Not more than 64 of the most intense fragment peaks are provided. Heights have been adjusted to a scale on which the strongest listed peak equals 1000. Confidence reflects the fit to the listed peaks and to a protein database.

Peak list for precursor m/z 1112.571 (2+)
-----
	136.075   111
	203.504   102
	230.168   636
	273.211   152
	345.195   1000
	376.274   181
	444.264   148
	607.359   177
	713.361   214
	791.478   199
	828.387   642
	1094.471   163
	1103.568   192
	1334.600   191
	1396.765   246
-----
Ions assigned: imm Y at 136.075 | whole tag at 230.168 | b_1 at 345.195 | y_1 at 376.274 | b_2 at 444.264 | y_4 at 607.359 | b_5 at 713.361 | y_6 at 791.478 | b_6 at 828.387 | parent-H2O++ at 1103.568 | b_11 at 1334.600 | y_12 at 1396.765
Best match: (+229.16)-DVGPDDQGSYAVIAGSSK(+229.16)
Assignment confidence: 90%
Mods: a TMT 6/10/11-plex tag on the N-terminus and a TMT 6/10/11-plex tag on K18 | Formula: C90[13C]8H156N22[15N]2O34 | Cleavages seen: 8 of 17 | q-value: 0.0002 | Neutral mass: 2223.127 Da | Residues whose order the peaks leave open: G3-D5, Q7-A11, I13-A14, G15-S17

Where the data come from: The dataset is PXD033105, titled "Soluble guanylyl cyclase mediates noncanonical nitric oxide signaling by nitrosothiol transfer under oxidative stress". Species in the dataset: Mus musculus and Rattus norvegicus. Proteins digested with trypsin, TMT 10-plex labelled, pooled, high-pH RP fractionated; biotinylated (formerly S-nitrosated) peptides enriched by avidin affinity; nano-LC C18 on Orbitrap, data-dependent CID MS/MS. Protease for the digest: trypsin. Data were collected on Q Exactive HF.